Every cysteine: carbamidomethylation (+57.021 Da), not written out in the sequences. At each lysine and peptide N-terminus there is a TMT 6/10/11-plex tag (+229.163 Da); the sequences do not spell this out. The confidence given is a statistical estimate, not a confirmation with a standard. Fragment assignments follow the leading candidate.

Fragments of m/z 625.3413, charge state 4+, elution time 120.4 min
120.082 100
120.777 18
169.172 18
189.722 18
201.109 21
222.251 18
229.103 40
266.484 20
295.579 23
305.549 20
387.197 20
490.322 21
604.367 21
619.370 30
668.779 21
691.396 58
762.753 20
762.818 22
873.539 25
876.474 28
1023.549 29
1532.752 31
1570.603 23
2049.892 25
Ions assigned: y2 at 490.322 | y3 at 604.367 | y4 at 691.396 | b3 at 619.370 | b5 at 876.474 | b6 at 1023.549 | internal PM-CO at 201.109 | internal PM at 229.103 | imm F at 120.082
Putative peptide: IEFEQFLPMMQAISNNK (prob. 0.90)
Formula: C107[13C]8H182N24[15N]2O31S2; Error: +9.8 ppm; Bond coverage: 6 of 16; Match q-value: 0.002; Order not shown by the fragments: I1-F3, E4-Q5, L7-I13, N16-K17

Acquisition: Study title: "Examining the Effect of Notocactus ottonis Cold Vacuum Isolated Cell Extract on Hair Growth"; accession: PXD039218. Proteolysis was carried out with trypsin. Peptides were fragmented with HCD and the spectra were recorded on Q Exactive.